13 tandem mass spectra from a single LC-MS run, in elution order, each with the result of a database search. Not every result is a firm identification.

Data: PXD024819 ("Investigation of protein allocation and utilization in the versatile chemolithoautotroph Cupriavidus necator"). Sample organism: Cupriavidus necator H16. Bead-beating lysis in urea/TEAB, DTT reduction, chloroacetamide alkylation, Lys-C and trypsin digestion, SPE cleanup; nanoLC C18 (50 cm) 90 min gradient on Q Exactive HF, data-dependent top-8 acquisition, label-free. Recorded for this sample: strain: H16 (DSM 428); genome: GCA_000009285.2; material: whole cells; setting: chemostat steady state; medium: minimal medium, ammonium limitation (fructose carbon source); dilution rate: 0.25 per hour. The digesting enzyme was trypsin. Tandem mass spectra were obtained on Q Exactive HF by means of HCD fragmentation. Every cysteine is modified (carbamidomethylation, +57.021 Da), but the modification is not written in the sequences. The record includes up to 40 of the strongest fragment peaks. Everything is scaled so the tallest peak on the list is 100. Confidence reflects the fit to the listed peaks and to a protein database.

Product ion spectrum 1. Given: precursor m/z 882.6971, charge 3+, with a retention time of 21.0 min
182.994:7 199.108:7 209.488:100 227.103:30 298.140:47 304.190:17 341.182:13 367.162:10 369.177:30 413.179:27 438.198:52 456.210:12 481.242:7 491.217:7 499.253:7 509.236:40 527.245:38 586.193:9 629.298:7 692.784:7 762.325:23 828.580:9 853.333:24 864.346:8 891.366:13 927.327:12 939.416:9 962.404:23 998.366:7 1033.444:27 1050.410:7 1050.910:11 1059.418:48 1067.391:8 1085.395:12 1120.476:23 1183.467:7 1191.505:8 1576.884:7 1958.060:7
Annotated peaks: none made
Top hit: no reliable match

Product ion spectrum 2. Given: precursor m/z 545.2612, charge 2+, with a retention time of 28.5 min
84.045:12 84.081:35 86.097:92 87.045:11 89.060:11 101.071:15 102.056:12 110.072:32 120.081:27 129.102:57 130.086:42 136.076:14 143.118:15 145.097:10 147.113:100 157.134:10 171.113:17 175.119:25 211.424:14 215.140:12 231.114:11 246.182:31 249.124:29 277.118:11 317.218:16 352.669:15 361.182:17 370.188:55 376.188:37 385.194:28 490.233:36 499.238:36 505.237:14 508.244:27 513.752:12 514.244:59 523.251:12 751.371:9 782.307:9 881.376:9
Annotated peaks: none made
Top hit: not identified

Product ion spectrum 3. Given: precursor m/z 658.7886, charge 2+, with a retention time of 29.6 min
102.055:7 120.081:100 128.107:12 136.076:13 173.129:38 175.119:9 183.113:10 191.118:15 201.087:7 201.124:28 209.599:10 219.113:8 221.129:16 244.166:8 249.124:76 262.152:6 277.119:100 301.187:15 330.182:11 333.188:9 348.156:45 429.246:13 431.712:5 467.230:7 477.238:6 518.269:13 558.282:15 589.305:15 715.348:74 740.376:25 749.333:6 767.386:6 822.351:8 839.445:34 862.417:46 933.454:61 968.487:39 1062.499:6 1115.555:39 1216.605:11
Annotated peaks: none made
Top hit: no confident match

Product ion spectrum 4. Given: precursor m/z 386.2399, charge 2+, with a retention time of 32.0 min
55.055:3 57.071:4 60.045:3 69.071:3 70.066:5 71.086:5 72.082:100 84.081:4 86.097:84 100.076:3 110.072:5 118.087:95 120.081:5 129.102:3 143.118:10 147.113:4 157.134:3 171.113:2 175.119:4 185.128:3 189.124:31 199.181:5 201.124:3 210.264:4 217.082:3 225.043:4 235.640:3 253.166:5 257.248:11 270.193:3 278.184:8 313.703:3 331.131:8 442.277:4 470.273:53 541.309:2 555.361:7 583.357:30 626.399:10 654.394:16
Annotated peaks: none made
Top hit: no peptide assigned

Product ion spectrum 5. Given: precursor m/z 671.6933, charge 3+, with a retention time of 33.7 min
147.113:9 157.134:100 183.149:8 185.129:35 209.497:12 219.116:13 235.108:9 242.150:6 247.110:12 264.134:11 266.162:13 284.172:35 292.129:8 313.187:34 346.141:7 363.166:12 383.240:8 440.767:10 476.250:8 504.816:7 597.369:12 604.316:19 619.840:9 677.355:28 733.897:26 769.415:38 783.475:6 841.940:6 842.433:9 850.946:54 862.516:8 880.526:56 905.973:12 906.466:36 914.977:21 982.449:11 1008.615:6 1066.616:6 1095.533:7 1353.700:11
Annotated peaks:
147.113 → y(1) +K
284.172 → y(2) +H
383.240 → y(3) +V
597.369 → y(5) +TL
783.475 → y(7) +SV
880.526 → y(8) +P
440.767 → y(8)++
1008.615 → y(9) +K
504.816 → y(9)++
185.129 → b(2) +AI
313.187 → b(3) +Q
476.250 → b(4) +Y
266.162 → y(2)-H2O
862.516 → y(8)-H2O
841.940 → y(15)-NH3++
905.973 → y(16)-NH3++
157.134 → a(2)
235.108 → int. YA
242.150 → int. IQ
264.134 → int. QY-CO
292.129 → int. QY
363.166 → int. QYA
Top hit: AIQYAIDNDKPSVTLVHK as its M+1 isotope (confidence 90%)
Calculated monoisotopic mass: 2011.0738 Da | Intensity explained: 56% | Residues the ladder does not order: A1-I2, A5-D9, S12-V13, T14-L15

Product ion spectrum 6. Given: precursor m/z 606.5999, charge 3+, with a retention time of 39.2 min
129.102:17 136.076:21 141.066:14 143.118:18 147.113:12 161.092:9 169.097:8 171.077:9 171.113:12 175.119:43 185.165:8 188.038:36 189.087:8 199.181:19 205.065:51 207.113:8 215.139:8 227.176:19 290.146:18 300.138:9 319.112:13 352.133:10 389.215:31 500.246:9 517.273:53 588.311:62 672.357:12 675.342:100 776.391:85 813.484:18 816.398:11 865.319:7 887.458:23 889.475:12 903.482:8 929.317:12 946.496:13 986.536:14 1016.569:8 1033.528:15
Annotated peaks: none made
Top hit: no confident match

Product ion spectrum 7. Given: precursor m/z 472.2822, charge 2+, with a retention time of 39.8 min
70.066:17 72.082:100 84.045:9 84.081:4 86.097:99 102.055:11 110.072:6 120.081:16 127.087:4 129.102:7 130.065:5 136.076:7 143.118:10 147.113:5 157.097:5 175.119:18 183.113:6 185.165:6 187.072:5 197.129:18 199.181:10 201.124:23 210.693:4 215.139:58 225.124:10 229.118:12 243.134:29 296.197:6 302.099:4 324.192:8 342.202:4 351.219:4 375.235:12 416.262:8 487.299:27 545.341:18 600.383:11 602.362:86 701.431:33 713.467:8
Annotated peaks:
175.119 → y(1) +R
375.235 → y(3) +SI
545.341 → y(5) +GL
602.362 → y(6) +G
701.431 → y(7) +V
351.219 → y(7)++
243.134 → b(2) +EL
342.202 → b(3) +V
225.124 → b(2)-H2O
324.192 → b(3)-H2O
102.055 → a(1)
215.139 → a(2)
129.102 → int. VG-CO
157.097 → int. VG
183.113 → int. LS-H2O
201.124 → int. LS
72.082 → imm. V
84.045 → imm. E-H2O
86.097 → imm. L/I
Top hit: ELVGGLSIR (confidence 85%)
Calculated monoisotopic mass: 942.5498 Da | Intensity explained: 74% | Residues the ladder does not order: E1-L2, G5-L6, S7-I8
Probably co-isolated: EVLIALQR, charge 2, m/z 471.29; its peaks: b(2) 229.118, y(3) 416.262, y(4) 487.299, y(5) 600.383, y(6) 713.467

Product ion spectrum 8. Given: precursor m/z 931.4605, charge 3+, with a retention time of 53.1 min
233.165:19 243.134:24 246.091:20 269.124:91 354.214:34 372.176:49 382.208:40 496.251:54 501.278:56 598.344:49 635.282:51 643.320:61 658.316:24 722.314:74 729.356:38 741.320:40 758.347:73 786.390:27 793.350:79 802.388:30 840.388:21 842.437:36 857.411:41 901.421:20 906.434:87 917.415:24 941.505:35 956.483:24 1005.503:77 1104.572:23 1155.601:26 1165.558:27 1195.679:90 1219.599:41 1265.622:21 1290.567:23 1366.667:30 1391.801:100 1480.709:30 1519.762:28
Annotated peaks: none made
Top hit: unknown

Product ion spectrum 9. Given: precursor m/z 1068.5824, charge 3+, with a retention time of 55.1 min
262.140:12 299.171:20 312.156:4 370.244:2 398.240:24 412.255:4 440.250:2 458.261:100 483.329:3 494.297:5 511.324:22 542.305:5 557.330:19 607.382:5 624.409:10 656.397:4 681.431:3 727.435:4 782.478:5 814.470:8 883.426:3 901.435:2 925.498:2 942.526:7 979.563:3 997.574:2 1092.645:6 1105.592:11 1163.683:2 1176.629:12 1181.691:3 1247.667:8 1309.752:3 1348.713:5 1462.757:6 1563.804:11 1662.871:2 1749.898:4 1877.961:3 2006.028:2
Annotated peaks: none made
Top hit: no confident match

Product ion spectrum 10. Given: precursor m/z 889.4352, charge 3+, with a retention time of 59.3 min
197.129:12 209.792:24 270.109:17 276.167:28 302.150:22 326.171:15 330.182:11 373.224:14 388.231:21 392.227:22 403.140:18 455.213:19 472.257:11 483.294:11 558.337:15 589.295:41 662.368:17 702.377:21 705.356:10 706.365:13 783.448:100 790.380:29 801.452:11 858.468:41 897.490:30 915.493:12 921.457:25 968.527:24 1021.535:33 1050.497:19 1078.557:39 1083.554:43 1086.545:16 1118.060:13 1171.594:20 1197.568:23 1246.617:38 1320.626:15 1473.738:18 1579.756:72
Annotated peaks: none made
Top hit: unknown

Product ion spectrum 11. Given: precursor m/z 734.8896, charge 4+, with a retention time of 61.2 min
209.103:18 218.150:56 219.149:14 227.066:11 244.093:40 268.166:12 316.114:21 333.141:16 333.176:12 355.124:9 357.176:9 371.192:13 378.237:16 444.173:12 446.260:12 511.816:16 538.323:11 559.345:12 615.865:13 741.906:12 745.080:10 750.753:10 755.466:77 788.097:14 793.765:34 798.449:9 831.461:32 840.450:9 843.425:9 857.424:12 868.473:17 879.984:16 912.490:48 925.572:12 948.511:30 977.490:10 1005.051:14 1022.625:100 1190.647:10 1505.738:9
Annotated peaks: none made
Top hit: unidentified

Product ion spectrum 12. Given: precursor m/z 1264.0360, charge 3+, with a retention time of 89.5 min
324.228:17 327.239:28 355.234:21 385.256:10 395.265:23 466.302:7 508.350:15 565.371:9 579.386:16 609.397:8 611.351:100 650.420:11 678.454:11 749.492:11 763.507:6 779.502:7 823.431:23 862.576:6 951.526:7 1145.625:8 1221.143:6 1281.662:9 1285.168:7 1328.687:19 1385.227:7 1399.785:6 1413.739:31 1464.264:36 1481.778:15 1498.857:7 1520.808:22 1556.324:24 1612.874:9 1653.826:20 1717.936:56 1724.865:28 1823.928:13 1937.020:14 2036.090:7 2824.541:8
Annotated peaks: none made
Top hit: unidentified
A peptide near this m/z would explain some peaks: ALAVPLLALTGLSQYLEVLVAGDSIAQMKPDPEPLR, charge 3, m/z 1263.70; its peaks: b(4) 355.234, y(3) 385.256, b(6) 565.371, y(5) 611.351, b(7) 678.454, b(8) 749.492, y(7) 823.431, b(9) 862.576, y(8) 951.526, y(11) 1281.662, y(13) 1481.778, y(15) 1653.826, y(16) 1724.865, y(17) 1823.928, y(18) 1937.020, y(19) 2036.090

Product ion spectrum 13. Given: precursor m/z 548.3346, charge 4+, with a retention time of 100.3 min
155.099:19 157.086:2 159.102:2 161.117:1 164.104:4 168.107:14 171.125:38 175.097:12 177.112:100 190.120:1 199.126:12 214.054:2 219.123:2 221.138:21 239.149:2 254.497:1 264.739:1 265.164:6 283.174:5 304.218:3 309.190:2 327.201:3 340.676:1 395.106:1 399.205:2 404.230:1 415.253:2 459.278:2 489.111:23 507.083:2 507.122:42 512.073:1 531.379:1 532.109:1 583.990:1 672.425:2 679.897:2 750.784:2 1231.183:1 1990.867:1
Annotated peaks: none made
Top hit: no reliable match